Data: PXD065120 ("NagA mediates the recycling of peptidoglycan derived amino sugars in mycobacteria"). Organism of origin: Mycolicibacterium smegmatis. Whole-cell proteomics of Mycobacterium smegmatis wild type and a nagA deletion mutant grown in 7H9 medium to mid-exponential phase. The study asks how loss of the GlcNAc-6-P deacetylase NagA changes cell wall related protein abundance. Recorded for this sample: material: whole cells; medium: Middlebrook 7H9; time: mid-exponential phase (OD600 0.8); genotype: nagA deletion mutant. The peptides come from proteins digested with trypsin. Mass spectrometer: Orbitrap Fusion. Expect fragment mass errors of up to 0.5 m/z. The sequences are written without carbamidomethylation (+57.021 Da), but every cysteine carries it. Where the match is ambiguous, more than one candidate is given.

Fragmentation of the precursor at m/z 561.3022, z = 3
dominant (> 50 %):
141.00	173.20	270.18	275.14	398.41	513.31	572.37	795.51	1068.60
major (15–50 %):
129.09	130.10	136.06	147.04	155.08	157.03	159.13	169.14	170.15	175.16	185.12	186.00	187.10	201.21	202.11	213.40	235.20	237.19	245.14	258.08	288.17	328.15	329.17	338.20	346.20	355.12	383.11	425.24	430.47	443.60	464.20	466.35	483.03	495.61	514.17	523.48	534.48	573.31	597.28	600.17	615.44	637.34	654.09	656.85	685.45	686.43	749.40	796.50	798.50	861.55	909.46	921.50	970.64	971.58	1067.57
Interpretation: HHAPATPGDLLFHLR (firm, 99%)
PTMs: none | Calculated mass: 1680.8849 Da | Explained intensity: 34% | Cleavages seen: 10 of 14 | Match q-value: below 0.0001 | Protein: Dyp-type peroxidase (MSMEI_5671, I7GEX3) | Species: Mycolicibacterium smegmatis | Order not fixed by the main ion series: P4-T6, G8-D9
Marked peaks: y1 at 175.16 | y2 at 288.17 | y3 at 425.24 | y4 at 572.37 | y5 at 685.45 | y6 at 798.50 | y8 at 970.64 | y9 at 1067.57 | y9++ at 534.48 | b2 at 275.14 | b3 at 346.20 | b6 at 615.44 | y2-H2O at 270.18 | b3-H2O at 328.15 | b6-H2O at 597.28 | y4 isotope at 573.31 | y5 isotope at 686.43